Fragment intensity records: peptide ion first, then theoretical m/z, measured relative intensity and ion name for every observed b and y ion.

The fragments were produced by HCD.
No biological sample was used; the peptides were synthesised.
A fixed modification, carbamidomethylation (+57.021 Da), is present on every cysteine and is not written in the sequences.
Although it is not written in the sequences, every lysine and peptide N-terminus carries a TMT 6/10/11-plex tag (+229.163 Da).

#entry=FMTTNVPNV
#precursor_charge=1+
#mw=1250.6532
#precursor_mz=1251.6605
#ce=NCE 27
"m/z","norm. int.","annotation"
"329.182","50","y_3"
"377.239","30","b_1"
"508.279","50","b_2"
"609.327","60","b_3"
"710.374","80","b_4"
"824.417","420","b_5"
"923.486","999","b_6"
"1134.582","40","b_8"
//

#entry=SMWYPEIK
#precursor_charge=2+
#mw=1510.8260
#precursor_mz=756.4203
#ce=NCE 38
"m/z","norm. int.","annotation"
"317.202","430","b_1"
"358.231","30","y_4^2+"
"376.276","460","y_1"
"448.243","629","b_2"
"489.360","320","y_2"
"618.402","70","y_3"
"634.322","649","b_3"
"715.455","999","y_4"
"797.385","410","b_4"
"878.518","210","y_5"
"894.438","10","b_5"
"1023.481","90","b_6"
"1064.598","60","y_6"
"1136.565","30","b_7"
"1195.638","30","y_7"
//

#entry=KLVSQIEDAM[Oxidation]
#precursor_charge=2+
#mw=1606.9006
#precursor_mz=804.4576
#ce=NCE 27
"m/z","norm. int.","annotation"
"166.053","110","y_1"
"237.090","90","y_2"
"352.117","80","y_3"
"481.160","40","y_4"
"507.839","140","b_5^2+"
"564.381","200","b_6^2+"
"587.428","50","b_1"
"594.244","20","y_5"
"628.903","340","b_7^2+"
"686.416","999","b_8^2+"
"700.512","20","b_2"
"721.935","639","b_9^2+"
"799.581","90","b_3"
"809.335","20","y_7"
"886.613","30","b_4"
"1014.671","60","b_5"
"1127.755","90","b_6"
"1256.798","80","b_7"
"1371.825","50","b_8"
"1442.862","50","b_9"
//

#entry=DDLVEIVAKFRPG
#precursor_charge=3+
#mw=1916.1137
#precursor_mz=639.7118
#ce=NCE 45
"m/z","norm. int.","annotation"
"173.092","220","y_2"
"329.193","70","y_3"
"345.197","220","b_1"
"417.263","10","y_5^2+"
"452.782","30","y_6^2+"
"460.224","999","b_2"
"476.262","90","y_4"
"502.316","30","y_7^2+"
"558.858","80","y_8^2+"
"573.308","619","b_3"
"623.379","40","y_9^2+"
"672.377","410","b_4"
"672.914","30","y_10^2+"
"721.437","30","b_9^2+"
"729.456","20","y_11^2+"
"786.969","20","y_12^2+"
"794.971","20","b_10^2+"
"801.419","529","b_5"
"833.519","30","y_5"
"904.557","110","y_6"
"914.503","120","b_6"
"1003.625","120","y_7"
"1013.572","40","b_7"
"1084.609","20","b_8"
"1116.709","50","y_8"
"1245.752","70","y_9"
"1344.820","30","y_10"
//

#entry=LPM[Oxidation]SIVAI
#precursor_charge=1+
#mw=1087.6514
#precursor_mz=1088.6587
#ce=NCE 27
"m/z","norm. int.","annotation"
"343.254","839","b_1"
"440.307","30","b_2"
"587.342","110","b_3"
"674.374","160","b_4"
"746.412","999","y_7"
"787.459","659","b_5"
"886.527","749","b_6"
"957.564","519","b_7"
//

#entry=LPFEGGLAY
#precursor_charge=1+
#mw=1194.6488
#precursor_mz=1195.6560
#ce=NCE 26
"m/z","norm. int.","annotation"
"343.254","509","b_1"
"440.307","40","b_2"
"587.375","120","b_3"
"609.288","20","y_6"
"716.418","440","b_4"
"756.356","10","y_7"
"773.440","130","b_5"
"830.461","210","b_6"
"853.409","999","y_8"
"943.545","599","b_7"
"1014.582","679","b_8"
//

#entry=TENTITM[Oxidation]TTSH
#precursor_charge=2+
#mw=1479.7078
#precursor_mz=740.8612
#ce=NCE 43
"m/z","norm. int.","annotation"
"156.077","999","y_1"
"243.109","310","y_2"
"331.218","110","b_1"
"344.156","60","y_3"
"445.204","30","y_4"
"460.260","190","b_2"
"574.303","320","b_3"
"675.351","819","b_4"
"788.435","410","b_5"
"889.483","320","b_6"
"1036.518","30","b_7"
//

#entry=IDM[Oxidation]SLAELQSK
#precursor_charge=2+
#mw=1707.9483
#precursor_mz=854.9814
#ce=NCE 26
"m/z","norm. int.","annotation"
"343.254","500","b_1"
"376.276","333","y_1"
"458.281","999","b_2"
"463.308","500","y_2"
"591.366","333","y_3"
"704.450","333","y_4"
"805.433","166","b_5"
"833.493","166","y_5"
"904.530","333","y_6"
"1005.512","166","b_7"
"1251.682","166","y_9"
//

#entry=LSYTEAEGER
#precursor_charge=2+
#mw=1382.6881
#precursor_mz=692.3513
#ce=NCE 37
"m/z","norm. int.","annotation"
"175.119","999","y_1"
"304.162","30","y_2"
"343.254","569","b_1"
"361.183","909","y_3"
"430.286","380","b_2"
"490.226","80","y_4"
"561.263","579","y_5"
"593.350","290","b_3"
"690.305","120","y_6"
"694.397","330","b_4"
"791.353","200","y_7"
"823.440","849","b_5"
"894.477","460","b_6"
"954.416","240","y_8"
"1023.520","420","b_7"
"1041.448","869","y_9"
"1080.541","220","b_8"
"1209.584","300","b_9"
//

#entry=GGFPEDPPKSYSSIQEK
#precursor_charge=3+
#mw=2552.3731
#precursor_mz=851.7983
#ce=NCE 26
"m/z","norm. int.","annotation"
"287.192","30","b_1"
"344.213","70","b_2"
"376.276","110","y_1"
"491.282","190","b_3"
"505.318","40","y_2"
"633.377","60","y_3"
"692.387","20","b_9^2+"
"717.377","60","b_5"
"735.903","20","b_10^2+"
"746.461","20","y_4"
"764.443","30","y_9^2+"
"812.969","130","y_10^2+"
"817.435","10","b_11^2+"
"832.404","899","b_6"
"861.496","999","y_11^2+"
"904.467","20","b_13^2+"
"920.525","50","y_6"
"1032.057","30","y_14^2+"
"1083.588","30","y_7"
"1170.620","50","y_8"
"1470.799","10","b_10"
//

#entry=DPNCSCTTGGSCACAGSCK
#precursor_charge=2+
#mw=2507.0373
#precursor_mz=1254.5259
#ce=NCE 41
"m/z","norm. int.","annotation"
"345.197","999","b_1"
"376.276","300","y_1"
"442.250","80","b_2"
"536.306","210","y_2"
"556.293","90","b_3"
"623.338","220","y_3"
"680.360","410","y_4"
"716.323","160","b_4"
"751.397","270","y_5"
"803.356","110","b_5"
"911.428","210","y_6"
"982.465","150","y_7"
"1064.434","110","b_7"
"1142.495","110","y_8"
"1165.482","80","b_8"
"1286.549","110","y_10"
"1343.570","190","y_11"
"1444.618","110","y_12"
"1545.666","110","y_13"
//

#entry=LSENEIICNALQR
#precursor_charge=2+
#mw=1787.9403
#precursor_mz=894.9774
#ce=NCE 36
"m/z","norm. int.","annotation"
"175.119","799","y_1"
"303.178","120","y_2"
"343.254","749","b_1"
"416.262","70","y_3"
"430.286","320","b_2"
"487.299","130","y_4"
"559.329","320","b_3"
"601.342","170","y_5"
"673.372","290","b_4"
"761.372","300","y_6"
"802.414","999","b_5"
"874.456","330","y_7"
"915.498","899","b_6"
"987.540","390","y_8"
"1028.583","559","b_7"
"1116.583","180","y_9"
"1188.613","70","b_8"
"1230.626","340","y_10"
"1302.656","160","b_9"
"1359.669","190","y_11"
"1373.693","150","b_10"
"1446.701","829","y_12"
"1486.777","50","b_11"
"1614.836","210","b_12"
//

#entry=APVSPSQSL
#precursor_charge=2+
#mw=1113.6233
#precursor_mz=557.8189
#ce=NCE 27
"m/z","norm. int.","annotation"
"132.102","50","y_1"
"219.134","270","y_2"
"301.207","80","b_1"
"347.193","50","y_3"
"497.328","230","b_3"
"531.277","180","y_5"
"584.361","999","b_4"
"618.309","50","y_6"
"768.445","210","b_6"
"896.504","240","b_7"
//

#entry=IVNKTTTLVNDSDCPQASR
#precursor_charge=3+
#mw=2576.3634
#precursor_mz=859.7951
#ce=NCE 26
"m/z","norm. int.","annotation"
"175.119","233","y_1"
"262.151","67","y_2"
"333.188","67","y_3"
"343.254","333","b_1"
"442.323","100","b_2"
"457.315","100","b_4^2+"
"507.839","166","b_5^2+"
"556.366","67","b_3"
"558.299","166","y_5"
"558.363","200","b_6^2+"
"608.887","533","b_7^2+"
"665.429","633","b_8^2+"
"714.963","466","b_9^2+"
"718.330","999","y_6"
"771.985","166","b_10^2+"
"829.498","566","b_11^2+"
"833.357","33","y_7"
"920.389","466","y_8"
"930.528","566","b_13^2+"
"1010.543","166","b_14^2+"
"1035.416","166","y_9"
"1068.531","166","y_17^2+"
"1118.065","166","y_18^2+"
"1149.459","400","y_10"
"1202.133","166","b_18^2+"
"1248.527","266","y_11"
"1361.611","166","y_12"
"1462.659","100","y_13"
"1664.754","67","y_15"
//